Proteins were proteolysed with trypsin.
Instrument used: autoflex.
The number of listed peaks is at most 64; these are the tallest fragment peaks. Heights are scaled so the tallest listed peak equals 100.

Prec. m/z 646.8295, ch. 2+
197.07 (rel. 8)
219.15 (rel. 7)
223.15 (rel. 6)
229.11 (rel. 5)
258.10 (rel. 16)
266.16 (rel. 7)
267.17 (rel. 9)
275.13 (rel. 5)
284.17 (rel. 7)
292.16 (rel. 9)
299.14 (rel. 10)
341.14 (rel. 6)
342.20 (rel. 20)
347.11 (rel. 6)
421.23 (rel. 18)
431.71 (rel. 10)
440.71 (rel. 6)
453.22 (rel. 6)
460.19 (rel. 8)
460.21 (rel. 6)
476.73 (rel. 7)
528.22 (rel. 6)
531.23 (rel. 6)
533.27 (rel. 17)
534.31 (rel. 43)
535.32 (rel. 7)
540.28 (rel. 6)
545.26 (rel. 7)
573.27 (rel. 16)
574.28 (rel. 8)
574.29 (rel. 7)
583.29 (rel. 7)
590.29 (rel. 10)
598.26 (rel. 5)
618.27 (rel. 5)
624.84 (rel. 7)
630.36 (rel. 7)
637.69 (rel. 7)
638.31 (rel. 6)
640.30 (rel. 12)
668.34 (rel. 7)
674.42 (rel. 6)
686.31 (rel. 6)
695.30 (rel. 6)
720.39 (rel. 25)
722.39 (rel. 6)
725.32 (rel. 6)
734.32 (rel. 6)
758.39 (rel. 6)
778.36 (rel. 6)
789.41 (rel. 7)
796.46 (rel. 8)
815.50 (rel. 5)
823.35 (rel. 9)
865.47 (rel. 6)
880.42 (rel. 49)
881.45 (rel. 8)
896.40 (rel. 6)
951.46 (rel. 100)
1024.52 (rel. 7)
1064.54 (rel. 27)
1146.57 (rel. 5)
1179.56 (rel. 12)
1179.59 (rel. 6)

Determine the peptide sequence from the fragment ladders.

The precursor ion at m/z 646.8295 carries charge 2+, so its neutral mass is 1291.644 Da.

Stepping through the y ions from the C-terminus, beginning from water plus a proton (19.018):
y2 284.17: +265.15 = a mass that would fit H + K
y3 421.23: +137.06 = H
y4 534.31: +113.08 = L/I
y5 720.39: +186.08 = W
y6 880.42: +160.03 = C(+57.02)
y7 951.46: +71.04 = A
y8 1064.54: +113.08 = L/I
y9 1179.56: +115.02 = D
Mass difference, last y ion to MH+: 113.09 = L/I

Stepping through the b ions from the N-terminus, beginning from a proton (1.007):
b(n) 342.20: +341.19 = a gap of unknown composition
b(n) 573.27: +231.07 = a mass that would fit A + C(+57.02)

That gives LDLAC(+57.02)WLH{265.15}; these steps do not settle the rest. I and L are not distinguished.

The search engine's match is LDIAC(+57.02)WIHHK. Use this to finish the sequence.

265.15: HK, 265.154 by calculation
Its calculated mass is 1291.650 Da, and the precursor gives 1291.644.

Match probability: 0.99
Peak labels: 275.13 = int HH; 284.17 = y2; 342.20 = b3; 347.11 = int C(+57.02)W; 421.23 = y3; 440.71 = y6++; 460.19 = int DIAC(+57.02); 534.31 = y4; 573.27 = b5; 590.29 = y9++; 638.31 = precursor-NH3++; 720.39 = y5; 880.42 = y6; 951.46 = y7; 1064.54 = y8; 1179.56 = y9